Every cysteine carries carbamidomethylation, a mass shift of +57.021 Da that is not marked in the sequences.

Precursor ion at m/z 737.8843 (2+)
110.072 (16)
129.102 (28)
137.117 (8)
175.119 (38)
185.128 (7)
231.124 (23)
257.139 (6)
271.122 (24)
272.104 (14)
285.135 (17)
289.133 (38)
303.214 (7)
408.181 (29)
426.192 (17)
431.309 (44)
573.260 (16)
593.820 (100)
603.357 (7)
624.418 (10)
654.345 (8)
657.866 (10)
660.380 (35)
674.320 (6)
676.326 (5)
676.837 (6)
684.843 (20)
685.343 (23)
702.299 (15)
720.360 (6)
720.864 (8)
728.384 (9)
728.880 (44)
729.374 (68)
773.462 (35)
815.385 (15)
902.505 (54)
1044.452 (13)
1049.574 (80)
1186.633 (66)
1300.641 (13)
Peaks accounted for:
175.119  y1
303.214  y2
431.309  y3
603.357  y5
660.380  y6
773.462  y7
902.505  y8
1049.574  y9
1186.633  y10
593.820  y10 2+
657.866  y11 2+
289.133  b2
426.192  b3
573.260  b4
702.299  b5
815.385  b6
1044.452  b9
1300.641  b11
271.122  b2-H2O
272.104  b2-NH3
408.181  b3-H2O
728.880  precursor-H2O 2+
729.374  precursor-NH3 2+
257.139  HF-CO internal
285.135  HF internal
110.072  immonium H
Candidate sequences:
1. CKHFELGGDKKR | 99%
PTMs: only the fixed ones
Mass error: +2.0 ppm
Intensity explained: 83%
Bonds covered: 10 of 11
Neutral mass: 1473.754 Da
Order taken from the database: G8-D9

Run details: Sample: Homo sapiens. Sample conditions: material: prostate tissue, FFPE radical prostatectomy; extract: whole cell protein extract, FASP digest; method: super-SILAC spike-in, SAX fractionation, Q Exactive. The peptides result from digestion with trypsin. The spectra were recorded with HCD fragmentation.